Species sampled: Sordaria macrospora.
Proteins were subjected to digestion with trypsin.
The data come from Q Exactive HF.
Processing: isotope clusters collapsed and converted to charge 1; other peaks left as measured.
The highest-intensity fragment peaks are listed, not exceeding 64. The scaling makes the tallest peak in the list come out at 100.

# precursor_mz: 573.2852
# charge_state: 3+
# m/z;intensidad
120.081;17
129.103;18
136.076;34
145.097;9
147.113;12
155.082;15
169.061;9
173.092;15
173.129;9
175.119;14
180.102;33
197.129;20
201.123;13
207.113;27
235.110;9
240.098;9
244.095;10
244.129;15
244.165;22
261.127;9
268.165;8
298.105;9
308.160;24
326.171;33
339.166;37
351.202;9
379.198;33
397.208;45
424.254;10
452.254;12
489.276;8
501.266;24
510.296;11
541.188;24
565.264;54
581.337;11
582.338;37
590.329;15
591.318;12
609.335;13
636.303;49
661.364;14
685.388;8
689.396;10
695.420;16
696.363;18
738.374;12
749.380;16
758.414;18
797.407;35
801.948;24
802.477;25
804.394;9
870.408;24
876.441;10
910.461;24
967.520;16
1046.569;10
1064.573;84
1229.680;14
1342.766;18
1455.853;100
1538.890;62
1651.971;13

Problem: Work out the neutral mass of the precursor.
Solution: Using (m/z − 1.00728) × 3, the mass is 1716.834 Da.

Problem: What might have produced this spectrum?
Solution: [-17.0265]-QGEQDIPGLTDTVHPK (prob. 99%)

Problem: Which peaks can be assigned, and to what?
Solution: y1 at 147.113 | y2 at 244.165 | y5 at 581.337 | y6 at 696.363 | y7 at 797.407 | y9 at 967.520 | y10 at 1064.573 | b2 at 169.061 | b3 at 298.105 | b5 at 541.188 | y1-H2O at 129.103 | y10-H2O at 1046.569

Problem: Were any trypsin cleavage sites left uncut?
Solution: None.

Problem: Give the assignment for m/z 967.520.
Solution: The ion observed at m/z 967.520 is y9. It represents the last 9 residues (GLTDTVHPK), charge 1+.

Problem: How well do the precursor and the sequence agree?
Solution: From the calculated m/z, 573.2846, an error of +1.1 ppm follows.